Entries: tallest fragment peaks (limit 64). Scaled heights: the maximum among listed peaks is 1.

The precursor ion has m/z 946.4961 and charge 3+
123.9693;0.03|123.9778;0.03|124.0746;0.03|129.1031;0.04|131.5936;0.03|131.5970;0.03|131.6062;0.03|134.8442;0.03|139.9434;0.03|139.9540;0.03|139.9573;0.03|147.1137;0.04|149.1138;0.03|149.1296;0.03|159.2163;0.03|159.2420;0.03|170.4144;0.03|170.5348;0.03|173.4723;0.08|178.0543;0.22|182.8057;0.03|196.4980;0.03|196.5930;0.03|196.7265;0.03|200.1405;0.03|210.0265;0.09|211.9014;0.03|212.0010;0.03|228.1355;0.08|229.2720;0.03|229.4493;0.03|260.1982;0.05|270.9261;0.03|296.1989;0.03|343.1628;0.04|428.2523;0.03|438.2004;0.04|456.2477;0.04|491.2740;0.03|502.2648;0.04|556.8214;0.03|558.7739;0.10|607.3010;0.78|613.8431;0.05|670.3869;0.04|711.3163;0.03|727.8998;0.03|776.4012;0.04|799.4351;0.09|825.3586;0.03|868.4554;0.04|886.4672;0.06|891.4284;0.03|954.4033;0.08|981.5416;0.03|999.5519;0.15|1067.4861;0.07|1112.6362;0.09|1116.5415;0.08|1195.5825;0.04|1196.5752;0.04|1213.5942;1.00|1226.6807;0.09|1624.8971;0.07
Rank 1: KEVGGNTISILNIDAVPPQDC[Carbamidomethyl]LNEIK
P(correct): 0.99
Molecular formula: C122H205N33O42S
Calculated mass: 2836.4641 Da
Matched intensity: 71%
Bond coverage: 13 of 25
Organism: Kuenenia stuttgartiensis
Precursor neutral mass: 2836.466 Da
Order not shown by the fragments: K1-I8, A15-V16, P18-Q19, C21-E24
Fragment matches: 129.1031 -> y1-H2O, 147.1137 -> y1, 200.1405 -> internal LN-CO, 228.1355 -> internal LN, 260.1982 -> y2, 343.1628 -> internal NID, 428.2523 -> internal SILN, 438.2004 -> internal PPQD, 456.2477 -> internal LNID, 491.2740 -> b10-H2O++, 556.8214 -> b11++, 558.7739 -> y9++, 607.3010 -> y10++, 613.8431 -> b12++, 670.3869 -> b13++, 711.3163 -> internal PPQDC[Carbamidomethyl]L, 727.8998 -> b14++, 776.4012 -> y6, 799.4351 -> b8, 868.4554 -> b9-H2O, 886.4672 -> b9, 891.4284 -> y7, 981.5416 -> b10-H2O, 999.5519 -> b10, 1112.6362 -> b11, 1116.5415 -> y9, 1195.5825 -> y10-H2O, 1196.5752 -> y10-NH3, 1213.5942 -> y10, 1226.6807 -> b12, 1624.8971 -> b16

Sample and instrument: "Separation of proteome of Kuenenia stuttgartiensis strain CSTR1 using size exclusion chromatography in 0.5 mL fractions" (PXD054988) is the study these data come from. Source organism: Candidatus Kuenenia stuttgartensis. Conditions of this sample: run type: fraction series; strain: CSTR1; material: cell extract; extract: size exclusion fraction F18 (0.5 mL); fraction: F18. Digested with trypsin. The mass spectrometer used was Orbitrap Fusion, with HCD as the fragmentation method.